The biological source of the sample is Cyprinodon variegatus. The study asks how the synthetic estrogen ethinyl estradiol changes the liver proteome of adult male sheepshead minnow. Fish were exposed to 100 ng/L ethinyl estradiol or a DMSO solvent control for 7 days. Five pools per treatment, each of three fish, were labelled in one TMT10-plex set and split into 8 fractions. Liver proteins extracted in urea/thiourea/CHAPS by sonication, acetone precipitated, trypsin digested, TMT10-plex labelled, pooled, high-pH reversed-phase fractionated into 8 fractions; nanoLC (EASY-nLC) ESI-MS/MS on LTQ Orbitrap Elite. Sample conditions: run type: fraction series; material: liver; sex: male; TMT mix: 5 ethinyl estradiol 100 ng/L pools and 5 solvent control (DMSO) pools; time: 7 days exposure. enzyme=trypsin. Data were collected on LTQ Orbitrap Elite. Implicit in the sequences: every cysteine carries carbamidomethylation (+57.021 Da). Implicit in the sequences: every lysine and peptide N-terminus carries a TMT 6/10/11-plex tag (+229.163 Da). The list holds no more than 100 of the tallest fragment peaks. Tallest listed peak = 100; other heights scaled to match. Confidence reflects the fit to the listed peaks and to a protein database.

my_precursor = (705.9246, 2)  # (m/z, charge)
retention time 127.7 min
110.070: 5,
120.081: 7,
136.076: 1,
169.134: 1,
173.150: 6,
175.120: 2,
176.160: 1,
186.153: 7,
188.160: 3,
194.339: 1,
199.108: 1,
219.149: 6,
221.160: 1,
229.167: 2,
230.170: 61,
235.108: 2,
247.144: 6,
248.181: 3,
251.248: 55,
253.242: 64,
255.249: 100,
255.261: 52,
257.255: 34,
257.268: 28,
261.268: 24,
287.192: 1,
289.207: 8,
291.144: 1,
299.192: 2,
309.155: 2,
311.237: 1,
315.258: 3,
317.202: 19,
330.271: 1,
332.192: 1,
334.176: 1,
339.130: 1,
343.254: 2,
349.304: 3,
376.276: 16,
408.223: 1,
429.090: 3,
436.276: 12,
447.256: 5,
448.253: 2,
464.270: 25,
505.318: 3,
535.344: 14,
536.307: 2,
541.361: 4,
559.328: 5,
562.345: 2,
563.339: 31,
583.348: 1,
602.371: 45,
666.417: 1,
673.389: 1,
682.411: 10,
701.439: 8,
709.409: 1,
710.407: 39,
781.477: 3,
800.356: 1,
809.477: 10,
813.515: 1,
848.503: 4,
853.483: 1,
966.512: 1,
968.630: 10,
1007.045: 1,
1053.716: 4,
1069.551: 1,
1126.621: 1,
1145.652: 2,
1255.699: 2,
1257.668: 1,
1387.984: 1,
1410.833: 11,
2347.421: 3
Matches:
* SFVFVPEK, probability 0.99
Modified residues: only the fixed ones
Elemental formula: C63[13C]8H109N11[15N]2O16
Error: +1.6 ppm
Matched intensity: 40%
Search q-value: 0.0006
Neutral mass: 1409.835 Da
Residues whose order the peaks leave open: none
Peak assignments: [(376.28, "y1 +K"), (505.32, "y2 +E"), (602.37, "y3 +P"), (701.44, "y4 +V"), (848.50, "y5 +F"), (317.20, "b1 +S"), (464.27, "b2 +F"), (563.34, "b3 +V"), (710.41, "b4 +F"), (809.48, "b5 +V"), (289.21, "a1"), (436.28, "a2"), (535.34, "a3"), (682.41, "a4"), (781.48, "a5"), (1410.83, "prec"), (120.08, "imm F"), (230.17, "intact tag")]